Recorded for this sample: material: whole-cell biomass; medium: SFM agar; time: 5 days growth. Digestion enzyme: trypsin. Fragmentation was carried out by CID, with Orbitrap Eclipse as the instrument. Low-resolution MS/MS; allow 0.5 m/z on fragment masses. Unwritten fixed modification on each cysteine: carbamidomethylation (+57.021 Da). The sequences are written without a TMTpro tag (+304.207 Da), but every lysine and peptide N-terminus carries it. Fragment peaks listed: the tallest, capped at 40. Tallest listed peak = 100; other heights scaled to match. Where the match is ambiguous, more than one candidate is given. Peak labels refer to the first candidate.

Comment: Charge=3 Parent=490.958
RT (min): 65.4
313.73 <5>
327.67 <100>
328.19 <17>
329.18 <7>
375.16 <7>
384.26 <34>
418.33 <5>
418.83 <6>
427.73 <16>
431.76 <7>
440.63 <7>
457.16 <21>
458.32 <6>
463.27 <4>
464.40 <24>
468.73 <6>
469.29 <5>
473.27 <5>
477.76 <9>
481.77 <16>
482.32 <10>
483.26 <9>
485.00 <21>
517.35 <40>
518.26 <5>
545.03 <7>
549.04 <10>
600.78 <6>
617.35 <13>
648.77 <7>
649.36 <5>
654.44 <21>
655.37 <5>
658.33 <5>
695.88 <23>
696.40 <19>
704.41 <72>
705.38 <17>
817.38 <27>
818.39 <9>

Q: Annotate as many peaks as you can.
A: 327.67 = b3²⁺, 375.16 = y3, 384.26 = b4²⁺, 418.33 = b1, 418.83 = b5-H2O²⁺, 427.73 = b5²⁺, 477.76 = y8²⁺, 485.00 = prec-H2O³⁺, 517.35 = b2, 549.04 = b7²⁺, 617.35 = y5, 654.44 = b3, 655.37 = b3+i, 704.41 = y6, 705.38 = y6+i, 817.38 = y7, 818.39 = y7+i

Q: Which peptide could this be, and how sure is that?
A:
#1 LVHISELAER (0.99)